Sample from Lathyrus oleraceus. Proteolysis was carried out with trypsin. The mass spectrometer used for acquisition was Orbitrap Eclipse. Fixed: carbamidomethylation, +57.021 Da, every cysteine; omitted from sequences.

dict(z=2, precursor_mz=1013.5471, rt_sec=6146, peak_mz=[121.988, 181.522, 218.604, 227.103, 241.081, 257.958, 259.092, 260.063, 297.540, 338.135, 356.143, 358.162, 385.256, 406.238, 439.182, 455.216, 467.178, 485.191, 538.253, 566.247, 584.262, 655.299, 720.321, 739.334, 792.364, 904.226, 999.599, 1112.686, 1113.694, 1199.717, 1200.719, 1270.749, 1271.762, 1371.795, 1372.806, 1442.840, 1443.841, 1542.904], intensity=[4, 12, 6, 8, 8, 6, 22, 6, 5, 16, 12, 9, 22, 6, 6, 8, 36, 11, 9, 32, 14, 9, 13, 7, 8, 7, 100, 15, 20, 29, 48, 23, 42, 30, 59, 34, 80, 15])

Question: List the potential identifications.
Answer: EPEEVATASLPGFTVLPLR
How sure: confident, 99%
Could also be: none

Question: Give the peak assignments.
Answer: 999.599 [y9] | 467.178 [b4-H2O] | 1442.840 [y14] | 566.247 [b5-H2O] | 1371.795 [y13] | 1199.717 [y11] | 1270.749 [y12] | 259.092 [EE internal] | 385.256 [y3] | 1113.694 [y10 M+1] | 338.135 [b3-H2O] | 1112.686 [y10] | 584.262 [b5] | 356.143 [b3] | 485.191 [b4] | 655.299 [b6] | 358.162 [EEV internal] | 241.081 [EE-H2O internal] | 227.103 [b2] | 455.216 [PEEV internal]